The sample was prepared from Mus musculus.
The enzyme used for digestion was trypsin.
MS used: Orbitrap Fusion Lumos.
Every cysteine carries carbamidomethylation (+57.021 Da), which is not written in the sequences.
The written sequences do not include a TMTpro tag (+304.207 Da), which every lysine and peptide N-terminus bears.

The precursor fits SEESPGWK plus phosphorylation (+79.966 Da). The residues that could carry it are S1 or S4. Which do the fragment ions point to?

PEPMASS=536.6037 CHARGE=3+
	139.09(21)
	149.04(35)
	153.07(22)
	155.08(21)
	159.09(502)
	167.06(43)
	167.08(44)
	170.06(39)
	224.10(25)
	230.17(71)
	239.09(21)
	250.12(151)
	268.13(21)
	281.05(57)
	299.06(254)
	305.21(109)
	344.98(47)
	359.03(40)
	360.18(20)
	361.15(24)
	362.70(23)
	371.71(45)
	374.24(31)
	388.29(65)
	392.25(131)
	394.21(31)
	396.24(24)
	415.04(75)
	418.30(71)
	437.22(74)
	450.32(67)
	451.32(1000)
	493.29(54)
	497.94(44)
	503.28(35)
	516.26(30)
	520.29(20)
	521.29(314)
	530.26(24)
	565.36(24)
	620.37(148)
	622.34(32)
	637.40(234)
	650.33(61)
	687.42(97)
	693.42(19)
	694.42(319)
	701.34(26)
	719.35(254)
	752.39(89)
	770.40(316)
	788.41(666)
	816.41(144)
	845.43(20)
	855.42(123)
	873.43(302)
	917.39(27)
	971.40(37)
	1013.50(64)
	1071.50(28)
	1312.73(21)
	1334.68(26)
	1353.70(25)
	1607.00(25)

SEES(+79.97)PGWK, modified at S4. Fits S4, not S1: b1 at 392.25, b2 at 521.29 and b3 at 650.33.

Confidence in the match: 99%
Annotated peaks: 155.08: PG internal | 159.09: imm W | 305.21: intact tag | 392.25: b1 | 396.24: y4++ | 451.32: y1 | 493.29: a2 | 503.28: b2-H2O | 521.29: b2 | 620.37: y2-NH3 | 622.34: a3 | 637.40: y2 | 650.33: b3 | 694.42: y3 | 719.35: b4-H3PO4 | 816.41: b5-H3PO4 | 873.43: b6-H3PO4 | 971.40: b6